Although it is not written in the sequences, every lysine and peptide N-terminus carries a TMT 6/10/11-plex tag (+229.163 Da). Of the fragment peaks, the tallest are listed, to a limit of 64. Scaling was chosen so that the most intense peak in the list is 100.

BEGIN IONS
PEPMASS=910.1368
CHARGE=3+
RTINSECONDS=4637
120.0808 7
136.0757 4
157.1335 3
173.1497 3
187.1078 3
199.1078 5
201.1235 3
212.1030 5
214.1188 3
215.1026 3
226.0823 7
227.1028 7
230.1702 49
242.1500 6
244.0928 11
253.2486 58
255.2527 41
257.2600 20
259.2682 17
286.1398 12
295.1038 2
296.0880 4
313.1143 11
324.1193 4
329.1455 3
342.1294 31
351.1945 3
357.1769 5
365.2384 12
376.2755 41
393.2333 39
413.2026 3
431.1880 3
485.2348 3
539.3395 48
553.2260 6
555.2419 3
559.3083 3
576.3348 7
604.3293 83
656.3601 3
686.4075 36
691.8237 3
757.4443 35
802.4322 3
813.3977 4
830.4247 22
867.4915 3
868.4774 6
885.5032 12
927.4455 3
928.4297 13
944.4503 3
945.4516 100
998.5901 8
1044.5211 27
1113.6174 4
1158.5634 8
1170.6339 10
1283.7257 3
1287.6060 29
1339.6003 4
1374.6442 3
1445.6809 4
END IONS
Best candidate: YPNPEDVNESAIGDLQAFYK (99%)
Mods: only the fixed ones
Monoisotopic mass: 2727.3798 Da
Precursor mass error: +3.2 ppm
Protein: arginine--tRNA ligase (KIW84_030766, A0A9D5AWN3)
Position in protein: 197-216
Protein's organism: Pisum sativum
Measured neutral mass: 2727.389 Da
Stretches of unproven order: P2-N3, P4-E5
Identified fragments: y1 376.2755; y2 539.3395; y3 686.4075; y4 757.4443; y5 885.5032; y6 998.5901; y7 1113.6174; y8 1170.6339; y9 1283.7257; b1 393.2333; b3 604.3293; b5 830.4247; b6 945.4516; b7 1044.5211; b8 1158.5634; b9 1287.6060; b10 1374.6442; b11 1445.6809; y5-NH3 868.4774; b5-NH3 813.3977; b6-H2O 927.4455; b6-NH3 928.4297; a1 365.2384; a3 576.3348; a5 802.4322; int. DV-CO 187.1078; int. PE-CO 199.1078; int. PN 212.1030; int. VN 214.1188; int. DV 215.1026; int. NE-H2O 226.0823; int. PE 227.1028; int. LQ 242.1500; int. NE 244.0928; int. IGD 286.1398; int. PED-H2O 324.1193; int. DVN 329.1455; int. PED 342.1294; int. DLQ 357.1769; int. PNPED 553.2260; int. PEDVN 555.2419; imm(F) 120.0808; imm(Y) 136.0757; tag ion 230.1702

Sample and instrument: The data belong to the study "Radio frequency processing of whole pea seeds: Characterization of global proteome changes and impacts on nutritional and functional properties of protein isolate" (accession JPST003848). The sample was prepared from Lathyrus oleraceus subsp. oleraceus. Conditions of this sample: material: seed protein isolate. Digestion protease: trypsin. Instrument used: Q Exactive.